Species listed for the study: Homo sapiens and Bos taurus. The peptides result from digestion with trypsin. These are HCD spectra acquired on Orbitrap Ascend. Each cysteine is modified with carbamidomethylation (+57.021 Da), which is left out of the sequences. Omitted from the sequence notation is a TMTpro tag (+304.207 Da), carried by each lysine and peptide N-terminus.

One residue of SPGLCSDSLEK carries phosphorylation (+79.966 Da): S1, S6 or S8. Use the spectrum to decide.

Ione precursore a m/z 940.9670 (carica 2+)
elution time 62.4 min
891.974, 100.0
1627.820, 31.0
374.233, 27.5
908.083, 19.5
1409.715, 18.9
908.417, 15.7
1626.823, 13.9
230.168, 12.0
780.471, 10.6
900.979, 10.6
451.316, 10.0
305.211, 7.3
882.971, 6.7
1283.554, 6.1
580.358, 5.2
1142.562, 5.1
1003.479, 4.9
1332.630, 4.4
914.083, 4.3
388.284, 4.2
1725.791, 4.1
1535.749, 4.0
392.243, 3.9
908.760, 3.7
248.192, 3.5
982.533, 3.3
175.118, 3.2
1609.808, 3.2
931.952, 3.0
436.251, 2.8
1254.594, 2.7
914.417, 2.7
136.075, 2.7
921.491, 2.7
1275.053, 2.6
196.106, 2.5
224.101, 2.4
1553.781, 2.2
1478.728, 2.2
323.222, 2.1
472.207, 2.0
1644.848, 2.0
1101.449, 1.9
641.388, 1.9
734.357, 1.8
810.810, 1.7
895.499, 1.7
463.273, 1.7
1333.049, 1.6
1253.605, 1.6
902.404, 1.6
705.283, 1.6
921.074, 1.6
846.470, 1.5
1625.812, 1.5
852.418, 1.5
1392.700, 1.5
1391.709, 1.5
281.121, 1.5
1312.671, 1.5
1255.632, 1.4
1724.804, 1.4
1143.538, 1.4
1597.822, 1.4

The site turns out to be S1: S[+79.9663]PGLCSDSLEK. A fit to y6 at 982.533, y7 at 1142.562 and y10 at 1409.715 is obtained with S1 and not with S6. The fragment evidence, y4 at 780.471, y7 at 1142.562 and y10 at 1409.715, agrees with S1 but not with S8.

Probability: 0.99
Fragment annotation:
  891.974 parent-H3PO4^2+
  1409.715 y10
  780.471 y4
  451.316 y1
  305.211 intact tag
  1283.554 b9-H2O
  580.358 y2
  1142.562 y7
  1003.479 b7-H3PO4
  1332.630 b10-H3PO4
  982.533 y6
  931.952 parent-H2O^2+
  472.207 b1
  1101.449 b7
  641.388 b4-H3PO4
  895.499 y5
  1392.700 y10-NH3
  1391.709 y10-H2O
  1312.671 y9
  1255.632 y8